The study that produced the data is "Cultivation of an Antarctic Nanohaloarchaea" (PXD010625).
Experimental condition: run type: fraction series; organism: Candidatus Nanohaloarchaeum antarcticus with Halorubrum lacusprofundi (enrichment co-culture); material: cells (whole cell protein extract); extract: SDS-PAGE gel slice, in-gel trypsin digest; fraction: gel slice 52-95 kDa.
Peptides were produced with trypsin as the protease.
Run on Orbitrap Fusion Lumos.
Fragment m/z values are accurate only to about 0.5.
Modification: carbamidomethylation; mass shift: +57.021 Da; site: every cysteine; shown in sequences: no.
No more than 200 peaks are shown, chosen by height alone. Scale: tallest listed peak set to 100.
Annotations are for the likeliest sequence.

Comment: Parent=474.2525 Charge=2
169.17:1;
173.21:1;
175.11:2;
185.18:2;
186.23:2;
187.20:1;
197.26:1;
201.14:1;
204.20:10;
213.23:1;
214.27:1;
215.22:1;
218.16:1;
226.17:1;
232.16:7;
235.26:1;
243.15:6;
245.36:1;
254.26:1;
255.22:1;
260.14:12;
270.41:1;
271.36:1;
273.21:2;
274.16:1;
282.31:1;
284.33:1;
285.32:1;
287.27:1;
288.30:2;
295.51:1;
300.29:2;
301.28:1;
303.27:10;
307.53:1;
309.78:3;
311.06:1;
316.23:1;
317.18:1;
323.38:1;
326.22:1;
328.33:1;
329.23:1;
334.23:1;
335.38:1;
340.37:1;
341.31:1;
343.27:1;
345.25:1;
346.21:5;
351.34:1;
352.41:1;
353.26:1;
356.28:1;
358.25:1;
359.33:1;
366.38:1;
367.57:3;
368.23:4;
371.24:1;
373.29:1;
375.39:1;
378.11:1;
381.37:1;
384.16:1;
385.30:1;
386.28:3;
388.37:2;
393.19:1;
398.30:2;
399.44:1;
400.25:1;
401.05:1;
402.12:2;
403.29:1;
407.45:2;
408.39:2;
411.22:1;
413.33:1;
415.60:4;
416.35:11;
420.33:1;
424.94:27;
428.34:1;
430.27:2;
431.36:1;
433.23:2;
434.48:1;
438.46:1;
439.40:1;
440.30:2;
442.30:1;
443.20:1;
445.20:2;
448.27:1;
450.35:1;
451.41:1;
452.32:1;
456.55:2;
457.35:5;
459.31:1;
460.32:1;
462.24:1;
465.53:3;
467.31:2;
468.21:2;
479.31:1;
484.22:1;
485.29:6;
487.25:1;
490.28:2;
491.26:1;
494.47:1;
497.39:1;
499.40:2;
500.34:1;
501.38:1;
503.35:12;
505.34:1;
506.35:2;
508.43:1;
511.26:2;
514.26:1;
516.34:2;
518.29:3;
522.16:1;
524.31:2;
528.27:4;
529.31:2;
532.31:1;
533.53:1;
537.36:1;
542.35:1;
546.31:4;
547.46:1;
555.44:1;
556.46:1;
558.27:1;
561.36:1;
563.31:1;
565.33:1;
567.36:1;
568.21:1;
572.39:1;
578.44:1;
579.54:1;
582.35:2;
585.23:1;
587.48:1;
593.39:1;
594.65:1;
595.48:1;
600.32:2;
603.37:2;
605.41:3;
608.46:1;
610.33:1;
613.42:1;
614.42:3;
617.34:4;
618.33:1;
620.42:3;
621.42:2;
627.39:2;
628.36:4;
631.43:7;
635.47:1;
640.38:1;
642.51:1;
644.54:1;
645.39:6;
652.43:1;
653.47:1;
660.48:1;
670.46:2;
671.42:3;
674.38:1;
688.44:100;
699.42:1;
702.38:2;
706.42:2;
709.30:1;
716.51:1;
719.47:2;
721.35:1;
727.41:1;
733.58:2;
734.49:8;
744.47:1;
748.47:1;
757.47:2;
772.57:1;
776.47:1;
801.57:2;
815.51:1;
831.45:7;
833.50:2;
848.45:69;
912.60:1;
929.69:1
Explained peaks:
mz,ion
204.20,y2
232.16,a2
260.14,b2
303.27,y3
416.35,y4
424.94,y8^2
485.29,y5-18
503.35,y5
614.42,y6-17
617.34,a6
627.39,b6-18
628.36,b6-17
631.43,y6
645.39,b6
671.42,y7-17
688.44,y7
831.45,y8-17
848.45,y8
First choice: VCGQSLVGK
ID confidence: 99%
Mods: only the fixed ones
Calculated monoisotopic mass: 946.4906 Da
Share of listed intensity explained: 55%
Neutral mass: 946.490 Da